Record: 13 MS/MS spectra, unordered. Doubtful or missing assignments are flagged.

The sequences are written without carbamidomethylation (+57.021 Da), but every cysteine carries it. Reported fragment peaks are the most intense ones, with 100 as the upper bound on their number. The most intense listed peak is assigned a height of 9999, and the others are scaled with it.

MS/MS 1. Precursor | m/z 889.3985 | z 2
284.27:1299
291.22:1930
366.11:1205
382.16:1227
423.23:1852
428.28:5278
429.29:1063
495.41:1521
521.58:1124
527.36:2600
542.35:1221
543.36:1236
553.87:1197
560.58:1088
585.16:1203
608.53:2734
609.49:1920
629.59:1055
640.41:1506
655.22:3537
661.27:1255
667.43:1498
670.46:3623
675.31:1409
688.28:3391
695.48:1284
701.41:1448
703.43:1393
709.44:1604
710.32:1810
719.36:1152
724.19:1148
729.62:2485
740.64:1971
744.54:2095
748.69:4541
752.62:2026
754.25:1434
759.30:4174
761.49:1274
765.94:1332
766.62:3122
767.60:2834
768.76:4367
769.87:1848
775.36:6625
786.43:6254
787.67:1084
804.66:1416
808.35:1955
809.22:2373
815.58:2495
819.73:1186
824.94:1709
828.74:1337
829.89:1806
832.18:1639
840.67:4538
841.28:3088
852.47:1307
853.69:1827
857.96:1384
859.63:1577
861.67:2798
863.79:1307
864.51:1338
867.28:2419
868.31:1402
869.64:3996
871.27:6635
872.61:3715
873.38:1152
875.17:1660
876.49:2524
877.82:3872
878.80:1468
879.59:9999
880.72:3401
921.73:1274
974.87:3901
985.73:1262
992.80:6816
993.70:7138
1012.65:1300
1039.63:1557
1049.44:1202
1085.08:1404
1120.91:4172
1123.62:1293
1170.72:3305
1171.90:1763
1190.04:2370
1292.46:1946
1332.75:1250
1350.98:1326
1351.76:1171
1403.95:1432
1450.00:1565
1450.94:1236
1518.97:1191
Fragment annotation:
m/z 786.43: y6
m/z 1012.65: y8 +LL
m/z 1170.72: y10 +SA
m/z 832.18: y14(2+)
m/z 382.16: b3 +DEH
m/z 495.41: b4 +I
m/z 608.53: b5 +L
m/z 695.48: b6 +S
m/z 766.62: b7 +A
m/z 879.59: b8 +L
m/z 992.80: b9 +L
m/z 1120.91: b10 +Q
m/z 640.41: y5-H2O
m/z 688.28: y6-H3PO4
m/z 985.73: y9-H3PO4
m/z 861.67: b8-H2O
m/z 775.36: b14-H3PO4(2+)
m/z 840.67: precursor-H3PO4(2+)
m/z 1171.90: y10 13C
Sequence: DEHILSALLQS[Phospho]DDEL
Reliability: near certain, 99%
Alternatives: none found
Neutral mass: 1776.782 Da

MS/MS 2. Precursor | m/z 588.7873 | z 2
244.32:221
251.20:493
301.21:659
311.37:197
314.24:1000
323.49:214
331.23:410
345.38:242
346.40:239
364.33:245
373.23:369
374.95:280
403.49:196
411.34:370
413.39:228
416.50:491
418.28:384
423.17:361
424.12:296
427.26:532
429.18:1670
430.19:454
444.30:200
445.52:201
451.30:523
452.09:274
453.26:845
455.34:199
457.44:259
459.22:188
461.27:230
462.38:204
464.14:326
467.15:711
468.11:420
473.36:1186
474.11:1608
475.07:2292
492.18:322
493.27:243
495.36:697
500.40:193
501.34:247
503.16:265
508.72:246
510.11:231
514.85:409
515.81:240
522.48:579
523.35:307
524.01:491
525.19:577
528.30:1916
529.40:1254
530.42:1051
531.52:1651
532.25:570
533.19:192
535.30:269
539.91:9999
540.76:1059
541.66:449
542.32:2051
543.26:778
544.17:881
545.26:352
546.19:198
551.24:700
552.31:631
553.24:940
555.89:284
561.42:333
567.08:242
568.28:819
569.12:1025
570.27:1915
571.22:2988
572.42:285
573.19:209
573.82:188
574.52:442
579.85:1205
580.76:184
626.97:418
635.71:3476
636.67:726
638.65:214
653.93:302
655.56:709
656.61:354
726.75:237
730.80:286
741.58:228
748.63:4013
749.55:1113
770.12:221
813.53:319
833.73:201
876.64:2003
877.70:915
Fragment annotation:
m/z 301.21: y2 +S[Phospho]D
m/z 429.18: y3 +Q
m/z 542.32: y4 +L
m/z 813.53: y7 +SAL
m/z 251.20: b2 +HI
m/z 364.33: b3 +L
m/z 451.30: b4 +S
m/z 748.63: b7 +ALL
m/z 876.64: b8 +Q
m/z 331.23: y3-H3PO4
m/z 444.30: y4-H3PO4
m/z 473.36: b9-H3PO4(2+)
m/z 539.91: precursor-H3PO4(2+)
m/z 579.85: precursor-H2O(2+)
m/z 430.19: y3 13C
m/z 543.26: y4 13C
m/z 749.55: b7 13C
m/z 877.70: b8 13C
Sequence: HILSALLQS[Phospho]D
Reliability: near certain, 99%
Alternatives: none found
Neutral mass: 1175.560 Da

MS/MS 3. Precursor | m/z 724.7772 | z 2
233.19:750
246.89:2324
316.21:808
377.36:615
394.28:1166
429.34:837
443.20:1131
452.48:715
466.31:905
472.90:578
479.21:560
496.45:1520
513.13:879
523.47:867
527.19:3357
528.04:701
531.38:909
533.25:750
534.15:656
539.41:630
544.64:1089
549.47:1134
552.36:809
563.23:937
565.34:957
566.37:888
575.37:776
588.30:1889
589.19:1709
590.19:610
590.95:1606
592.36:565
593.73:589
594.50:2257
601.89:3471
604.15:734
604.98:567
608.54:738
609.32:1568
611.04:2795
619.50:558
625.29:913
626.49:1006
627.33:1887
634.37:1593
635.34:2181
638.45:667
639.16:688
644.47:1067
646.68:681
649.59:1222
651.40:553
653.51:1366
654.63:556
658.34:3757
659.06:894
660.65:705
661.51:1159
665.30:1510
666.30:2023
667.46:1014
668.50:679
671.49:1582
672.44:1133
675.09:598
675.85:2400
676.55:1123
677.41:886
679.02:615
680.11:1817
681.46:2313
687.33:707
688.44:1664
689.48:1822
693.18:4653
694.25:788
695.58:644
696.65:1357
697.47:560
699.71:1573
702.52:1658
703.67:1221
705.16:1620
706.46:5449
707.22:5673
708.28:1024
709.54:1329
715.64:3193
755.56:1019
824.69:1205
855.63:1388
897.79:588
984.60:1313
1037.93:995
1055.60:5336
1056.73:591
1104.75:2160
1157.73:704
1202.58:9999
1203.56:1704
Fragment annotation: none
Sequence: no confident match
Neutral mass: 1447.540 Da

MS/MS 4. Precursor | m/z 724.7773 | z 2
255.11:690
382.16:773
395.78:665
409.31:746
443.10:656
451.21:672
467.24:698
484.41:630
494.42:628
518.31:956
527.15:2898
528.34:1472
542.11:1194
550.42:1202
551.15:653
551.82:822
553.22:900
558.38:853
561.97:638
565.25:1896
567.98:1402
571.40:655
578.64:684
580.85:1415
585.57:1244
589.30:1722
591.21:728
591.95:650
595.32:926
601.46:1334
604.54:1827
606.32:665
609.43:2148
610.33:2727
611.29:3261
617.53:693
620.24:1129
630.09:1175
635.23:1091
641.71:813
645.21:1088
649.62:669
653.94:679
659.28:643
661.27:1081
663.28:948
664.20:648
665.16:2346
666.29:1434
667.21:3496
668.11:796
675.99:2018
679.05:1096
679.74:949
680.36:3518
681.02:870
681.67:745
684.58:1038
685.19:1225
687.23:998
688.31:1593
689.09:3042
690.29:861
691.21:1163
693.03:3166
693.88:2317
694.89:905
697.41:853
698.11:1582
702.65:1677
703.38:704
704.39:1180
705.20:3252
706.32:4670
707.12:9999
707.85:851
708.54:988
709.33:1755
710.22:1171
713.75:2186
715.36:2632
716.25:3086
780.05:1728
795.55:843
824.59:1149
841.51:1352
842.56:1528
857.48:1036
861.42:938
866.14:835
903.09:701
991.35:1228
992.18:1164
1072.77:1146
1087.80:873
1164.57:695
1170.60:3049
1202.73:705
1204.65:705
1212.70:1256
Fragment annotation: none
Sequence: no confident match
Neutral mass: 1447.540 Da

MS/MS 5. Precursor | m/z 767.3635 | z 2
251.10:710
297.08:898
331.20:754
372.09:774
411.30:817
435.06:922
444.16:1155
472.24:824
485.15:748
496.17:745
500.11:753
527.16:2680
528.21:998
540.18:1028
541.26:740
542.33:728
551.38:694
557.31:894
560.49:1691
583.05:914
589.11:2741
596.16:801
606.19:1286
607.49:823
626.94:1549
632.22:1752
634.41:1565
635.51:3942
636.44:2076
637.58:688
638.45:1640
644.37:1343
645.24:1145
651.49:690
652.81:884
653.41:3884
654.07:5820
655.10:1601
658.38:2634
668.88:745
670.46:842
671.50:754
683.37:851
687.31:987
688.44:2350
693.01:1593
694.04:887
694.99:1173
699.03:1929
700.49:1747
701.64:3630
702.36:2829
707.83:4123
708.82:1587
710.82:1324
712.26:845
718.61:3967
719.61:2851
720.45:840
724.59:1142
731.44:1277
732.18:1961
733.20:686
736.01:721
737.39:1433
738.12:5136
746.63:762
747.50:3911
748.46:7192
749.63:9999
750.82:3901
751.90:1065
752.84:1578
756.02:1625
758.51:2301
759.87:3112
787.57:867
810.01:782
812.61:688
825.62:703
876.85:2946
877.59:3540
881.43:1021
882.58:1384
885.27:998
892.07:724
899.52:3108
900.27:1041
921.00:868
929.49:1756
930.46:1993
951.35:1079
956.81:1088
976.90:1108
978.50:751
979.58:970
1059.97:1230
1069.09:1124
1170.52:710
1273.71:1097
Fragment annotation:
m/z 658.38: y5
m/z 899.52: y7 +LQ
m/z 1170.52: y10 +SAL
m/z 635.51: b6
m/z 1273.71: b11
m/z 688.44: y6-H3PO4
m/z 881.43: y7-H2O
m/z 718.61: precursor-H3PO4(2+)
m/z 758.51: precursor-H2O(2+)
m/z 636.44: b6 13C
Sequence: HILSALLQS[Phospho]DDEL
Reliability: near certain, 98%
Alternatives: none found
Neutral mass: 1532.712 Da

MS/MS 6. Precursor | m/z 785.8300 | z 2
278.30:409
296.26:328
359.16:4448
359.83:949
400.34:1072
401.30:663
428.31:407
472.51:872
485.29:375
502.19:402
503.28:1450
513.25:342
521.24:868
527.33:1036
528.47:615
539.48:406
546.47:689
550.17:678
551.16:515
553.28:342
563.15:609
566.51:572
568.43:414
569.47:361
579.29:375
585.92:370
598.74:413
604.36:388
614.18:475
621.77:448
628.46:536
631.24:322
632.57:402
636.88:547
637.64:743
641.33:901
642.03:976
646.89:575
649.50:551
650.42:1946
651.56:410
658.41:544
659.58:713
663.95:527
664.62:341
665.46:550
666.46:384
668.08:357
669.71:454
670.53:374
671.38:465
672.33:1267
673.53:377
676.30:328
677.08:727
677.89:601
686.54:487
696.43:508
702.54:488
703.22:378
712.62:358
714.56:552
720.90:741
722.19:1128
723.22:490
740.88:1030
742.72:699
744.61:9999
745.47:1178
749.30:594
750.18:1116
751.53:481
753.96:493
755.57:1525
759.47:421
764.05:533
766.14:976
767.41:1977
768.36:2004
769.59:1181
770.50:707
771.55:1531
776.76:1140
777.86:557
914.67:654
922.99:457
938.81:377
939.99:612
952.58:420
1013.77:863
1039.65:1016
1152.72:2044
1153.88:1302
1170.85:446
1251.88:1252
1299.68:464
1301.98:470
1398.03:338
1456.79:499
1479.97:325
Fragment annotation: none
Sequence: none found
Neutral mass: 1569.645 Da

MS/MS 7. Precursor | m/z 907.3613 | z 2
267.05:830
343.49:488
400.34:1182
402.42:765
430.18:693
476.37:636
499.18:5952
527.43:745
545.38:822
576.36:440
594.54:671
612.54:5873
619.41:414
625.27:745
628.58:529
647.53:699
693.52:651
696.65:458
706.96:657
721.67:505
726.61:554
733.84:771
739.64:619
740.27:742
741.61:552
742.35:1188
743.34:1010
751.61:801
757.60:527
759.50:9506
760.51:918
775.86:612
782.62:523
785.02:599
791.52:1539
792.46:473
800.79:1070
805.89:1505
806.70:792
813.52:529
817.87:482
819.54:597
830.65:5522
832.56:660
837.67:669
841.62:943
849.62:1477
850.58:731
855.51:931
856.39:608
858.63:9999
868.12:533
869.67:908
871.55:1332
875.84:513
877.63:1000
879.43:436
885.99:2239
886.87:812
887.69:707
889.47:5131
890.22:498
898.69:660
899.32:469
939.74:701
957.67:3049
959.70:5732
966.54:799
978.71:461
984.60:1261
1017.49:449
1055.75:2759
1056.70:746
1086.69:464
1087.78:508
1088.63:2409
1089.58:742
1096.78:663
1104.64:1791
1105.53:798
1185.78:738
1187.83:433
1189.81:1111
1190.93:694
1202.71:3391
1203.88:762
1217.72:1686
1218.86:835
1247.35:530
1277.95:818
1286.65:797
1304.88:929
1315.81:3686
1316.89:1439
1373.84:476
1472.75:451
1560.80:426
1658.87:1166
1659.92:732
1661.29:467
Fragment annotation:
m/z 499.18: y4
m/z 612.54: y5 +I
m/z 759.50: y6 +F
m/z 830.65: y7 +A
m/z 959.70: y8 +E
m/z 1088.63: y9 +E
m/z 1189.81: y10 +T
m/z 1304.88: y11 +D
m/z 800.79: y13(2+) +QS[Phospho]
m/z 343.49: b3 +DVQ
m/z 625.27: b5 +S[Phospho]D
m/z 726.61: b6 +T
m/z 855.51: b7 +E
m/z 984.60: b8 +E
m/z 1055.75: b9 +A
m/z 1202.71: b10 +F
m/z 1315.81: b11 +I
m/z 1658.87: b14 +DEV
m/z 594.54: y5-H2O
m/z 741.61: y6-H2O
m/z 1373.84: y12-H3PO4
m/z 751.61: y13-H3PO4(2+)
m/z 791.52: y13-H2O(2+)
m/z 527.43: b5-H3PO4
m/z 628.58: b6-H3PO4
m/z 757.60: b7-H3PO4
m/z 966.54: b8-H2O
m/z 957.67: b9-H3PO4
m/z 1104.64: b10-H3PO4
m/z 1217.72: b11-H3PO4
m/z 1560.80: b14-H3PO4
m/z 858.63: precursor-H3PO4(2+)
m/z 898.69: precursor-H2O(2+)
m/z 760.51: y6 13C
m/z 856.39: b7 13C
m/z 1056.70: b9 13C
m/z 1089.58: y9 13C
m/z 1105.53: b10-H3PO4 13C
m/z 1190.93: y10 13C
m/z 1203.88: b10 13C
m/z 1218.86: b11-H3PO4 13C
m/z 1316.89: b11 13C
m/z 1659.92: b14 13C
Sequence: DVQS[Phospho]DTEEAFIDEVH
Reliability: likely, 80%
Alternatives: DVQSDT[Phospho]EEAFIDEVH, long shot, 15%
Positional isomers that this scan does not fully resolve.
Neutral mass: 1812.708 Da

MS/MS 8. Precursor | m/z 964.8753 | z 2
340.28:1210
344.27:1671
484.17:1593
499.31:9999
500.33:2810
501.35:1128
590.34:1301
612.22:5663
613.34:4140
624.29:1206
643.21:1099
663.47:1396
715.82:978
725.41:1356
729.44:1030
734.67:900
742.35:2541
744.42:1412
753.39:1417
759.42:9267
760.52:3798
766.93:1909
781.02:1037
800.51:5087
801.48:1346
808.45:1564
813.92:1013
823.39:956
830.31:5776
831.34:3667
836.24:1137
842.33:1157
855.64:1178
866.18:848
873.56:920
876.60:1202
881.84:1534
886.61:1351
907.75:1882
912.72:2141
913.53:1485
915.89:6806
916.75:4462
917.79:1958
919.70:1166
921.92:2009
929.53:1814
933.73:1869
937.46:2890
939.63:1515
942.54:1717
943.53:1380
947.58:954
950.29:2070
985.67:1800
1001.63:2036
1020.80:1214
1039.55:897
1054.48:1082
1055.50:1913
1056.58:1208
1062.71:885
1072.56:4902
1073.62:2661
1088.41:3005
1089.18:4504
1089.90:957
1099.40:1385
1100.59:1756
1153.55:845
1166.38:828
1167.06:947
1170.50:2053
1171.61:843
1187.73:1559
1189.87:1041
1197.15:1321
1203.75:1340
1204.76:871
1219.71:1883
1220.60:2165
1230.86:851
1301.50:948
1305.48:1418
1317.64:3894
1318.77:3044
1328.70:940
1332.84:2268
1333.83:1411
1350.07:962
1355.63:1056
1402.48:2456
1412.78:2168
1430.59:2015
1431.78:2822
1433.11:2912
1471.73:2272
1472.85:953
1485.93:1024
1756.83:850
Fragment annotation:
m/z 499.31: y4
m/z 612.22: y5 +I
m/z 759.42: y6 +F
m/z 830.31: y7 +A
m/z 1088.41: y9 +EE
m/z 1471.73: y12 +S[Phospho]DT
m/z 800.51: y13(2+) +Q
m/z 1099.40: b9
m/z 1170.50: b10 +A
m/z 1317.64: b11 +F
m/z 1430.59: b12 +I
m/z 823.39: b7-H2O
m/z 1072.56: b10-H3PO4
m/z 915.89: precursor-H3PO4(2+)
m/z 500.33: y4 13C
m/z 760.52: y6 13C
m/z 831.34: y7 13C
m/z 1073.62: b10-H3PO4 13C
m/z 1171.61: b10 13C
m/z 1318.77: b11 13C
m/z 1472.85: y12 13C
Sequence: DDVQS[Phospho]DTEEAFIDEVH
Reliability: likely, 75%
Alternatives: DDVQSDT[Phospho]EEAFIDEVH, long shot, 25%
Positional isomers that this scan does not fully resolve.
Neutral mass: 1927.736 Da

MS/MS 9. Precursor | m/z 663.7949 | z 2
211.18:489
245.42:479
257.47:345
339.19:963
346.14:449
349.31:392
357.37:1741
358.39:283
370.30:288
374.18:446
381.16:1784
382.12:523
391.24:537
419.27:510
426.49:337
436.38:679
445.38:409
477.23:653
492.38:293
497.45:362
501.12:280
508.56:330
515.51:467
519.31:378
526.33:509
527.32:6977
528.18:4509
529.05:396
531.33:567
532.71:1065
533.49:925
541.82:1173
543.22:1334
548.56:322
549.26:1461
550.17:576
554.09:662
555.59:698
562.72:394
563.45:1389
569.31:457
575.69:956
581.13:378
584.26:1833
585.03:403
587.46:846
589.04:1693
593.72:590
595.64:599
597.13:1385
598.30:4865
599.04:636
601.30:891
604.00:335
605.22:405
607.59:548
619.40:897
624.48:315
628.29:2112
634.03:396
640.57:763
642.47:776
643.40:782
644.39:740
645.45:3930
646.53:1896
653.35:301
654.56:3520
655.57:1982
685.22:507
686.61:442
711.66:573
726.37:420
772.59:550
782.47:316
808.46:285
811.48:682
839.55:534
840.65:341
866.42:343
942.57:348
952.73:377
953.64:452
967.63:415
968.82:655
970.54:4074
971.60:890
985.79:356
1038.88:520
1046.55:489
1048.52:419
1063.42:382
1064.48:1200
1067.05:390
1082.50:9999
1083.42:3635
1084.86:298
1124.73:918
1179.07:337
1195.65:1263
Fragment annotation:
m/z 245.42: y2 +IL
m/z 970.54: y9
m/z 357.37: b3 +EVQ
m/z 642.47: b6 +PTS
m/z 866.42: b8 +S[Phospho]G
m/z 1082.50: b10 +SE
m/z 1195.65: b11 +I
m/z 587.46: y6-H3PO4
m/z 211.18: b2-H2O
m/z 339.19: b3-H2O
m/z 436.38: b4-H2O
m/z 624.48: b6-H2O
m/z 1064.48: b10-H2O
m/z 527.32: a5
m/z 654.56: precursor-H2O(2+)
m/z 358.39: b3 13C
m/z 971.60: y9 13C
m/z 1083.42: b10 13C
Sequence: EVQPTSS[Phospho]GSEIL
Reliability: very likely, 90%
Alternatives: EVQPTS[Phospho]SGSEIL, long shot, 5%
Positional isomers that this scan does not fully resolve.
Neutral mass: 1325.575 Da

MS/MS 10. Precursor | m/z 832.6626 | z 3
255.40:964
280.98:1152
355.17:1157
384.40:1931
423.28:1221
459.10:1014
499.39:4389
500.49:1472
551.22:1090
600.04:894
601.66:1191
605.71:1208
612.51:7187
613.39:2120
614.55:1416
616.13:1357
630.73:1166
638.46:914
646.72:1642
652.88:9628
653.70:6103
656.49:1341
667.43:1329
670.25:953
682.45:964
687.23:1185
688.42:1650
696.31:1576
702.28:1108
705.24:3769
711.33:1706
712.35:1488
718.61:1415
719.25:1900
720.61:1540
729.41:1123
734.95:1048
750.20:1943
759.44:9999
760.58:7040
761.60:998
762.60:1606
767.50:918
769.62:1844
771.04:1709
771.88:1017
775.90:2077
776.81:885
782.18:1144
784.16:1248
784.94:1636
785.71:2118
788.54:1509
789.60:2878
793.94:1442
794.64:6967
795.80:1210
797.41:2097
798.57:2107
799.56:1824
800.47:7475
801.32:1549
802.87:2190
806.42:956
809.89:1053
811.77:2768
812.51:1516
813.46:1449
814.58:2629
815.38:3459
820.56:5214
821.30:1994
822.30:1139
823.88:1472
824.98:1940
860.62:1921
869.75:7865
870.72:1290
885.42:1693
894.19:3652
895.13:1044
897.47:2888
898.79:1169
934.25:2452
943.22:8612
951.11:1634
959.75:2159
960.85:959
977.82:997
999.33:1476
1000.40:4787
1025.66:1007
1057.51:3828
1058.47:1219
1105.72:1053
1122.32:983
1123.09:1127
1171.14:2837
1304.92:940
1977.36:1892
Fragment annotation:
m/z 255.40: y2 +VH
m/z 384.40: y3 +E
m/z 499.39: y4 +D
m/z 612.51: y5 +I
m/z 759.44: y6 +F
m/z 959.75: y8 +EA
m/z 652.88: y11(2+) +DTE
m/z 809.89: y14(2+) +VQS
m/z 794.64: y20(3+)
m/z 1105.72: b9
m/z 705.24: b12(2+) +SDT
m/z 769.62: b13(2+) +E
m/z 869.75: b15(2+) +EA
m/z 943.22: b16(2+) +F
m/z 1171.14: b20(2+)
m/z 812.51: y7-H2O
m/z 605.71: b11-H3PO4(2+)
m/z 720.61: b13-H3PO4(2+)
m/z 784.94: b14-H3PO4(2+)
m/z 824.98: b14-H2O(2+)
m/z 820.56: b15-H3PO4(2+)
m/z 894.19: b16-H3PO4(2+)
m/z 800.47: precursor-H3PO4(3+)
m/z 500.49: y4 13C
m/z 613.39: y5 13C
m/z 960.85: y8 13C
Sequence: DHVS[Phospho]EDDVQSDTEEAFIDEVH
Reliability: toss-up, 45%
Alternatives: DHVSEDDVQS[Phospho]DTEEAFIDEVH, toss-up, 45%; DHVSEDDVQSDT[Phospho]EEAFIDEVH, long shot, 10%
Positional isomers that this scan does not fully resolve.
Neutral mass: 2494.966 Da

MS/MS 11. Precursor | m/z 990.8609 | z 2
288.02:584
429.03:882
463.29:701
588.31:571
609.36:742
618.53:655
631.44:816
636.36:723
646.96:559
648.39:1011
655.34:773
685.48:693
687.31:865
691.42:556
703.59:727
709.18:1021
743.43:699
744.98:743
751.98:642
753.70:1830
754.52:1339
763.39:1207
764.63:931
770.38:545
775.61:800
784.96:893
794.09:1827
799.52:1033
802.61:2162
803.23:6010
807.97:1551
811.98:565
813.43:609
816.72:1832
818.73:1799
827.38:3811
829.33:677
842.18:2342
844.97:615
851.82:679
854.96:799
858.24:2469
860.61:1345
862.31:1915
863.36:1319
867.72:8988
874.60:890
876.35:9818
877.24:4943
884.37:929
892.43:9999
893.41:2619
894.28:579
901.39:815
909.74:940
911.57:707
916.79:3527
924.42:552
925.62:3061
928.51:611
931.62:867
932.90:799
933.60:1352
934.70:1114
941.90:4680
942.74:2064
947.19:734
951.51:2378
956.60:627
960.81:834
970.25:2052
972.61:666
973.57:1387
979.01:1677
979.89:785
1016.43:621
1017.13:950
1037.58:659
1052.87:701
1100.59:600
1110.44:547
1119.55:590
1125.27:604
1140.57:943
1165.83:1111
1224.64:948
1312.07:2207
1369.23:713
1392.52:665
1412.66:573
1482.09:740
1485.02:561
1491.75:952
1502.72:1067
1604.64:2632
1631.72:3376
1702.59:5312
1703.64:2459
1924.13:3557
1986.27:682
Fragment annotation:
m/z 709.18: y6
m/z 1119.55: y9 +QS[Phospho]D
m/z 648.39: b5
m/z 763.39: b6 +D
m/z 862.31: b7 +V
m/z 687.31: b11(2+)
m/z 1502.72: b12 +E
m/z 1631.72: b13 +E
m/z 1702.59: b14 +A
m/z 925.62: b15(2+) +F
m/z 691.42: y6-H2O
m/z 892.43: b8-H3PO4
m/z 1604.64: b14-H3PO4
m/z 803.23: b14-H3PO4(2+)
m/z 876.35: b15-H3PO4(2+)
m/z 941.90: precursor-H3PO4(2+)
m/z 863.36: b7 13C
m/z 1703.64: b14 13C
Sequence: HVS[Phospho]EDDVQS[Phospho]DTEEAFI
Reliability: very likely, 90%
Alternatives: HVS[Phospho]EDDVQSDT[Phospho]EEAFI, long shot, 10%
Positional isomers that this scan does not fully resolve.
Neutral mass: 1979.707 Da

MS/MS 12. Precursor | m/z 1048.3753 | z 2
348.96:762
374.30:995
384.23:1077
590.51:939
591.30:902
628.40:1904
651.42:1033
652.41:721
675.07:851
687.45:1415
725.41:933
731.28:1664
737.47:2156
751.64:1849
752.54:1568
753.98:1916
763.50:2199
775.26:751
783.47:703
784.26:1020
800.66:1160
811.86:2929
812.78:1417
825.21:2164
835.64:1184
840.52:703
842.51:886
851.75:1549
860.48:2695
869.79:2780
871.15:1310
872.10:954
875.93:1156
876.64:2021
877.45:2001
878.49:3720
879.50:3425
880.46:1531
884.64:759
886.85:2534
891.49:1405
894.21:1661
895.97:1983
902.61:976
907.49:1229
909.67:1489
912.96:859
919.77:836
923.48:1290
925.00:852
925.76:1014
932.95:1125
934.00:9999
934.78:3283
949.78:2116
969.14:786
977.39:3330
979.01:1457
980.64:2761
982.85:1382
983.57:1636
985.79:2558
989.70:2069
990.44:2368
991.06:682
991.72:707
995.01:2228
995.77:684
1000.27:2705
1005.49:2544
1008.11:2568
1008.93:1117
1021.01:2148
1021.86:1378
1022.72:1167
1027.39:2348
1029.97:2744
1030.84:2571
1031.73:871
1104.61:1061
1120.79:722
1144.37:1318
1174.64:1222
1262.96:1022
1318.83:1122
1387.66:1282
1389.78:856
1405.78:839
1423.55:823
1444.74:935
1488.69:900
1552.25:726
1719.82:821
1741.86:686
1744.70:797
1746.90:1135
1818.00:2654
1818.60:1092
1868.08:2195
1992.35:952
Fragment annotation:
m/z 1744.70: y14
m/z 991.06: y16(2+) +HV
m/z 763.50: b6
m/z 878.49: b7 +D
m/z 977.39: b8 +V
m/z 1387.66: b11 +QS[Phospho]D
m/z 1488.69: b12 +T
m/z 1746.90: b14 +EE
m/z 590.51: y5-H2O
m/z 1120.79: y10-H3PO4
m/z 860.48: b7-H2O
m/z 1174.64: b10-H3PO4
m/z 825.21: b14-H3PO4(2+)
m/z 1719.82: b15-H3PO4
m/z 934.00: b16-H3PO4(2+)
Sequence: DHVS[Phospho]EDDVQS[Phospho]DTEEAFI
Reliability: very likely, 95%
Alternatives: none found
Neutral mass: 2094.736 Da

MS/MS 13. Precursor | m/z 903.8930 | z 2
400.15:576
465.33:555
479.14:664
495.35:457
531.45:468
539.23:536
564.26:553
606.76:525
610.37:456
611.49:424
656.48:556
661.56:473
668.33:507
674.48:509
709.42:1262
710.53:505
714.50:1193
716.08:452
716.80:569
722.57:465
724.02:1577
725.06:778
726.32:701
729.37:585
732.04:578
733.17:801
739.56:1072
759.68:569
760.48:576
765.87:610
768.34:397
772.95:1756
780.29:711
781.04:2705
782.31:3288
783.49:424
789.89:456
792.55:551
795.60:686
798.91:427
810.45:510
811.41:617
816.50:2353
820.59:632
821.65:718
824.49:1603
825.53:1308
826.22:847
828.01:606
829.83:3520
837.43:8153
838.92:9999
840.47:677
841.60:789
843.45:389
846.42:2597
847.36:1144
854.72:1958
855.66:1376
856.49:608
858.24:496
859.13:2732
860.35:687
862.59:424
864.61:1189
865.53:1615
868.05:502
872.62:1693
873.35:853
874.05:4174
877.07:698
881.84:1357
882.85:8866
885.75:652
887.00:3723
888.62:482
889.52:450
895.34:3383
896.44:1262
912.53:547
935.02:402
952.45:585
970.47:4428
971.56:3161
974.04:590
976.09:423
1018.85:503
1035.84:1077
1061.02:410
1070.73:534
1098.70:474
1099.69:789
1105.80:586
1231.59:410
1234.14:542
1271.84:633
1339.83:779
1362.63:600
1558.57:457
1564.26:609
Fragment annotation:
m/z 873.35: y8
m/z 970.47: y9 +P
m/z 846.42: y15(2+)
m/z 610.37: b5
m/z 709.42: b6 +V
m/z 837.43: b7 +Q
m/z 674.48: y7-H3PO4
m/z 872.62: y9-H3PO4
m/z 952.45: y9-H2O
m/z 1099.69: y11-H3PO4
m/z 733.17: y14-H3PO4(2+) or b14-H3PO4(2+)
m/z 772.95: y14-H2O(2+) or b14-H2O(2+)
m/z 895.34: precursor-H2O(2+)
m/z 710.53: b6 13C
m/z 971.56: y9 13C
Sequence: DEVHEVQPTS[Phospho]SGSEIL
Reliability: toss-up, 60%
Alternatives: DEVHEVQPTSS[Phospho]GSEIL, long shot, 25%; DEVHEVQPT[Phospho]SSGSEIL, long shot, 5%; DEVHEVQPTSSGS[Phospho]EIL, long shot, 5%
Positional isomers that this scan does not fully resolve.
Neutral mass: 1805.771 Da

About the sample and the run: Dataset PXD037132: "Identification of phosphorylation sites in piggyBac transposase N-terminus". Sample from Homo sapiens. The study examines the nonconserved N-terminus of the piggyBac transposase and its predicted casein kinase phosphorylation sites in relation to transposition. Purified full-length transposase was analysed by LC-MS/MS to identify phosphorylation sites. Recorded for this sample: material: purified piggyBac transposase (excised gel band); extract: in-gel AspN digest. The spectra were recorded on LTQ Orbitrap Velos. Fragment tolerance: 0.5 m/z.